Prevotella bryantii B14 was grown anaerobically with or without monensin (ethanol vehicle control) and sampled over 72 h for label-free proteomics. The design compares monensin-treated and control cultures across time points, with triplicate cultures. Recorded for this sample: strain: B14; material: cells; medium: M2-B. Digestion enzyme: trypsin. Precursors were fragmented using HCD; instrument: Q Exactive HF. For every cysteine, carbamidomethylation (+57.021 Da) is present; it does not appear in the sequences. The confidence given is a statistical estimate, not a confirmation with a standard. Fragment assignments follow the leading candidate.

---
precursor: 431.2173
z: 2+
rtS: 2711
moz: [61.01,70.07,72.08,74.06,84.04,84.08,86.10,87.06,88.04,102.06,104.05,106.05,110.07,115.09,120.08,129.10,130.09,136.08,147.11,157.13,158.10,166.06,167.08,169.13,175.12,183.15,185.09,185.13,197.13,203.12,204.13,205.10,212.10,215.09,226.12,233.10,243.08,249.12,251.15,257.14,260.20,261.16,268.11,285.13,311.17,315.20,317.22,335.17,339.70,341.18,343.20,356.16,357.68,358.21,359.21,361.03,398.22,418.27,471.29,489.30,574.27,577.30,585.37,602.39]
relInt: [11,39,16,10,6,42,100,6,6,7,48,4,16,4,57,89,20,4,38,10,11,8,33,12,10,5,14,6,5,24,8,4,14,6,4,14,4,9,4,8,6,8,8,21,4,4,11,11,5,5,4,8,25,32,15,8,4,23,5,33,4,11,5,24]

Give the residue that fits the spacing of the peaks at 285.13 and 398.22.
They sit 113.09 apart, and that matches leucine or isoleucine (L/I) (residue mass 113.08).

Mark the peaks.
147.11 -> y(1), 204.13 -> y(2), 335.17 -> y(3), 577.30 -> y(5), 357.68 -> y(6)^2, 285.13 -> b(2), 398.22 -> b(3), 129.10 -> y(1)-H2O, 130.09 -> y(1)-NH3, 257.14 -> a(2), 84.04 -> E-H2O immonium, 84.08 -> K-NH3 immonium, 86.10 -> L/I immonium, 102.06 -> E immonium, 104.05 -> M immonium, 110.07 -> H immonium, 120.08 -> F immonium

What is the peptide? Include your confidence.
FHLEMGK
Confidence: very high, 99%
Runners-up: n/a
Probable second peptide in the scan: EMLATGIK (2+, m/z 431.74): 260.20 -> y(2), 317.22 -> y(3), 418.27 -> y(4), 489.30 -> y(5), 602.39 -> y(6)